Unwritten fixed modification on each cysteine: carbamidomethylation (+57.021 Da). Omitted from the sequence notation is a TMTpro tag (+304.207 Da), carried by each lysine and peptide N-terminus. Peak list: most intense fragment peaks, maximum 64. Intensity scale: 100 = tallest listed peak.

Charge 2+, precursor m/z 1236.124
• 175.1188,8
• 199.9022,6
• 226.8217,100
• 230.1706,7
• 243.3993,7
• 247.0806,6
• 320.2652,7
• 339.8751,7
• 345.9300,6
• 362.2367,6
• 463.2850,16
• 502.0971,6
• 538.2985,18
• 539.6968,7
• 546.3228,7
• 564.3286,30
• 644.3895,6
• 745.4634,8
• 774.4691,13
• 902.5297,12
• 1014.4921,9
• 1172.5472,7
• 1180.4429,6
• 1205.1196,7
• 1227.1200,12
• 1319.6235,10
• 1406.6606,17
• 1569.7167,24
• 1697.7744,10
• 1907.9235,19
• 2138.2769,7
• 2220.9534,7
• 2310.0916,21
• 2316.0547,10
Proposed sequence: GTTPIQYSFGTFAEESLYR
How sure: confident, 99%
Modified residues: only the fixed ones; Elemental formula: C107[13C]7H168N24[15N]2O35; Calculated mass: 2470.2341 Da; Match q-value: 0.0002; Protein: Uncharacterized protein (Bd3355, Q6MI24); Observed mass: 2470.233 Da
Peak assignments: 175.12 y1+, 362.24 b1+, 463.29 b2+, 538.30 y4+, 546.32 b3-H2O+, 564.33 b3+, 774.47 b5+, 902.53 b6+, 1014.49 y8+, 1172.55 y10+, 1227.12 precursor-H2O++, 1319.62 y11+, 1406.66 y12+, 1569.72 y13+, 1697.77 y14+, 1907.92 y16+

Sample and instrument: The sample originates from Bdellovibrio bacteriovorus HD100. Recorded for this sample: strain: HD100 and K-12 MG1655; material: cell pellet; genotype: wild type; medium: Ca/HEPES buffer. Peptides were generated by digestion with trypsin. Instrument for these spectra: Orbitrap Fusion Lumos.